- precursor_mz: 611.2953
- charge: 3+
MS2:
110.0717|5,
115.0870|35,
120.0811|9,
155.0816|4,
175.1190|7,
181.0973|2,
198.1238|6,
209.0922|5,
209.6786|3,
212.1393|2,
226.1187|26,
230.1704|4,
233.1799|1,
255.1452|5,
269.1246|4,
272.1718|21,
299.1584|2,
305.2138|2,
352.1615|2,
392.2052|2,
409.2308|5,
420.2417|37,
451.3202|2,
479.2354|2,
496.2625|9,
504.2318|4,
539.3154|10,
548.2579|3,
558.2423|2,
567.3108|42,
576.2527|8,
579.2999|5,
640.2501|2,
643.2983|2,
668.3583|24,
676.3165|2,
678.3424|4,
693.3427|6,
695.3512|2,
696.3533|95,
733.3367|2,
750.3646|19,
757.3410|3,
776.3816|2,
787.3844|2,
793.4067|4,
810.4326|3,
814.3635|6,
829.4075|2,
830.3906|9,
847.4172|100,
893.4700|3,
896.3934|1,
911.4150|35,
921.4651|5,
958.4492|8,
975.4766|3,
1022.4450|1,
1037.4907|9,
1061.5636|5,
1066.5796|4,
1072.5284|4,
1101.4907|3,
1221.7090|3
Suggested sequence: (tmtpro)-DFEPQPGNM(ox)SHPR, probability 99%
Modifications: a TMTpro tag on the N-terminus and oxidation on M9
Molecular formula: C72[13C]7H119N21[15N]2O25S
Intensity explained: 80%
Bond coverage: 12 of 12
Taxon: Homo sapiens
Annotated peaks: 847.4172: y8-CH4SO, 696.3533: b3, 567.3108: b2, 420.2417: b1, 911.4150: y8, 226.1187: internal PQ, 668.3583: a3, 272.1718: y2, 750.3646: y7-CH4SO, 539.3154: a2, 120.0811: imm(F), 496.2625: y4, 175.1190: y1, 198.1238: internal PQ-CO, 814.3635: y7, 693.3427: y6-CH4SO, 921.4651: b5, 579.2999: y5-CH4SO, 110.0717: imm(H), 409.2308: y3, 255.1452: y2-NH3, 1072.5284: y10-CH4SO, 269.1246: internal PGN, 793.4067: b4, 155.0816: internal PG, 678.3424: b3-H2O, 893.4700: a5, 975.4766: y9-CH4SO, 757.3410: y6, 392.2052: y3-NH3, 305.2138: intact tag, 643.2983: y5, 640.2501: internal PGNM(ox)SH, 479.2354: y4-NH3, 1022.4450: y9-NH3

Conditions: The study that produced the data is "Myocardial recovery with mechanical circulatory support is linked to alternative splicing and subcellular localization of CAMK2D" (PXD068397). The sample was taken from Homo sapiens. The digestion used trypsin. The mass spectrometer was Q Exactive HF-X. Fragment peaks have been charge-reduced to 1+ wherever their charge could be determined.